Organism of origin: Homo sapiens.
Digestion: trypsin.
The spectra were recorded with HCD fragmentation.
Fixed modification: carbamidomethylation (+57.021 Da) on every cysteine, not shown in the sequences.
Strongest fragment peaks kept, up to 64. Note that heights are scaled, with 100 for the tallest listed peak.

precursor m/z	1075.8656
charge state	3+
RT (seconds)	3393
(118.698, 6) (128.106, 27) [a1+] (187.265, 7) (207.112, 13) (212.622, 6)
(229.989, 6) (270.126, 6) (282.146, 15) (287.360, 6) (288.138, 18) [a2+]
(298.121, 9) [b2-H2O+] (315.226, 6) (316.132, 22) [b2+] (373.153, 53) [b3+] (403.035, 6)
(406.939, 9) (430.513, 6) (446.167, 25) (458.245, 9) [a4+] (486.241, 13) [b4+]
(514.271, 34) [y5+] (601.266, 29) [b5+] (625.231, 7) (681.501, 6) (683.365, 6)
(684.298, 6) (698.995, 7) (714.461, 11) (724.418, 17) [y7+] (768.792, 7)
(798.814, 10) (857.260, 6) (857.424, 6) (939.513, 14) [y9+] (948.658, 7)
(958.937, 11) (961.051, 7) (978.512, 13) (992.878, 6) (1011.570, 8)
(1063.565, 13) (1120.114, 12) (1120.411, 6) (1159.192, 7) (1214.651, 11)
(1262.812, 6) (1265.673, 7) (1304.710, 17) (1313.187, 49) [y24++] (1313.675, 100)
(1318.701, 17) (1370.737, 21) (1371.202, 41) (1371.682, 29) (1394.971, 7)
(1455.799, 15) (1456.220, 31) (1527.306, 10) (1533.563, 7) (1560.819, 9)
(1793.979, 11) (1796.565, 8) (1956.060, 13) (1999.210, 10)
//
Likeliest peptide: (ac)-ICGLDPTSTLGIYFEVVNQHNTPIPQGGR 0.90
Modifications: acetylation on the N-terminus
Monoisotopic mass: 3224.5924 Da
Error: -5.4 ppm
Intensity explained: 31%
Bond coverage: 7 of 28
Taxon: Homo sapiens
Neutral mass: 3224.575 Da
Stretches of unproven order: I1-C2, P6-H20, N21-T22, P23-I24, P25-R29